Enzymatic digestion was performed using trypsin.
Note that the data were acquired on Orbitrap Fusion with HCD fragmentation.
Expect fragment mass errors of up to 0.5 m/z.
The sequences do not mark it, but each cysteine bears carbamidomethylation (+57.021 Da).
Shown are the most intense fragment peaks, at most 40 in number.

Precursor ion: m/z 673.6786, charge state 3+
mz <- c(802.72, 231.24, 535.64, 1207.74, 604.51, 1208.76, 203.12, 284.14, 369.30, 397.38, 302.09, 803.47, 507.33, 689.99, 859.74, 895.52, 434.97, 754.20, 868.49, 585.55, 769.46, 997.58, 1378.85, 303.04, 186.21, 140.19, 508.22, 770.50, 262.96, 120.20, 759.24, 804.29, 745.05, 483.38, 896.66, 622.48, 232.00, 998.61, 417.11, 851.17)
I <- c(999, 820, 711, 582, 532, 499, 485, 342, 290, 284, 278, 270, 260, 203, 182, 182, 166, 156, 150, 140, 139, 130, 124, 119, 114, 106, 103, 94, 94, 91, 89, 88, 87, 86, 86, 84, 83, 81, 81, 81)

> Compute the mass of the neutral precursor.
The neutral mass is 2018.014 Da, from (m/z − 1.00728) × 3.

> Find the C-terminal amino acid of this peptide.
Lysine, symbol K.

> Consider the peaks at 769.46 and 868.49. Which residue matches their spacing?
The match is valine (V): gap 99.03, residue mass 99.07.

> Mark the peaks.
120.20 is immonium F, 203.12 is a2, 231.24 is b2, 284.14 is b3-H2O, 302.09 is b3, 434.97 is y7++ or y11-H2O+++, 507.33 is y4, 508.22 is y4 isotope, 535.64 is y14+++, 604.51 is y10++, 622.48 is y5, 745.05 is y13-H2O++, 754.20 is y13++, 769.46 is y6, 802.72 is y14++, 859.74 is y15++, 868.49 is y7, 997.58 is y8, 998.61 is y8 isotope, 1207.74 is y10, 1208.76 is y10 isotope

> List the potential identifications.
* TEANPEGLPIEVFDGFRK (0.99)

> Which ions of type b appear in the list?
b2 and b3.

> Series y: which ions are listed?
y4, y5, y6, y7, y8, y10, y13, y14 and y15.

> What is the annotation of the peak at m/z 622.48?
The peak at m/z 622.48 is the ion y5, which here means the last 5 residues (DGFRK), charge 1+.

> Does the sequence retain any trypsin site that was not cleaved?
1 (after R17).